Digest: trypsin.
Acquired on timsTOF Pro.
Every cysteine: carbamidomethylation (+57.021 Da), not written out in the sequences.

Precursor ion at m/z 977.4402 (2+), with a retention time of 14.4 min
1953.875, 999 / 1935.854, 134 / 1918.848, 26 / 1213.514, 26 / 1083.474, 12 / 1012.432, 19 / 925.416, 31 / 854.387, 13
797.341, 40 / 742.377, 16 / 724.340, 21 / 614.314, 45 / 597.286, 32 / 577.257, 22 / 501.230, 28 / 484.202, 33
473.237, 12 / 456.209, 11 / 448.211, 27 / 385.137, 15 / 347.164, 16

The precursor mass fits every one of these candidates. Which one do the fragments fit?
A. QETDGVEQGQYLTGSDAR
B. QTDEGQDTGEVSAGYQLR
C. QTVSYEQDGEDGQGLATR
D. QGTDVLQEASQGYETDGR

D, peptide QGTDVLQEASQGYETDGR.

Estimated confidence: high, 99%
Fragment matches:
347.164 → y3+ +DGR
448.211 → y4+ +T
577.257 → y5+ +E
797.341 → y7+ +GY
925.416 → y8+ +Q
1012.432 → y9+ +S
1083.474 → y10+ +A
501.230 → b5+
614.314 → b6+ +L
742.377 → b7+ +Q
385.137 → b4-NH3+
484.202 → b5-NH3+
597.286 → b6-NH3+
854.387 → b8-NH3+
473.237 → a5+
1953.875 → precursor+